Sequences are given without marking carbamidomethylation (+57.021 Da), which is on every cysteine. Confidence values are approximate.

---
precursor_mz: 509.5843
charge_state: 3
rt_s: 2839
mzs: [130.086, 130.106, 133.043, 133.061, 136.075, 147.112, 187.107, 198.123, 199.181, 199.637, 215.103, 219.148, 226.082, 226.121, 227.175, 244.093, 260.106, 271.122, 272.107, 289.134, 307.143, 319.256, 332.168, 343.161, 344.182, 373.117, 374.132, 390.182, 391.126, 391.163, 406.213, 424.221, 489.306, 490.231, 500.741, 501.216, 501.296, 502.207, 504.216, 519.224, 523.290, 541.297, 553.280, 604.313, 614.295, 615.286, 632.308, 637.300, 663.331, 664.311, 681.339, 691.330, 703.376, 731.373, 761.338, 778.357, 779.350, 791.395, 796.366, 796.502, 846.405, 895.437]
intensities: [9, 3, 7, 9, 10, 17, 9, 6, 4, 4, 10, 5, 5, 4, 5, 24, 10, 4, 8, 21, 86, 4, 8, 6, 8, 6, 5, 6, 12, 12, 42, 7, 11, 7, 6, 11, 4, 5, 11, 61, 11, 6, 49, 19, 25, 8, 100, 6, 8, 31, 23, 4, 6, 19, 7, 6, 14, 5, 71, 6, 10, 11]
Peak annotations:
mz,ion
147.11,y1
307.14,y2
406.21,y3
553.28,y4
681.34,y5
796.37,y6
895.44,y7
289.13,b2
390.18,b3
519.22,b4
632.31,b5
731.37,b6
846.41,b7
130.09,y1-17
664.31,y5-17
778.36,y6-18
271.12,b2-18
272.11,b2-17
501.22,b4-18
614.30,b5-18
615.29,b5-17
604.31,a5
703.38,a6
187.11,VD-28 internal
215.10,VD internal
244.09,DQ internal
260.11,VC internal
343.16,VDQ internal
344.18,TEI internal
373.12,CTE-18 internal
391.13,CTE internal
391.16,DQF internal
490.23,VDQF internal
504.22,CTEI internal
133.04,imm. C(cam)
Possible peptides:
- KCTEIVDQFVCK, probability 0.99
Chemical formula: C65H107N17O21S2
Calculated monoisotopic mass: 1525.7269 Da
Error: +2.7 ppm
Intensity explained: 82%
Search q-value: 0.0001
Protein's organism: Mus musculus

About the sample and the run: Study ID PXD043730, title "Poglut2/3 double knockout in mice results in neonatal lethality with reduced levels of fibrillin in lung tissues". The sample comes from Mus musculus. Conditioned serum-free medium (acetone precipitated) or decellularized ECM (urea scraped); reduced with TCEP, alkylated with iodoacetamide, trypsin digested, C18 ZipTip desalted; nanoLC C18 90 min gradient, Q Exactive Plus, positive mode, top-10 HCD DDA. Digestion of the proteins employed trypsin. Fragmentation type: HCD.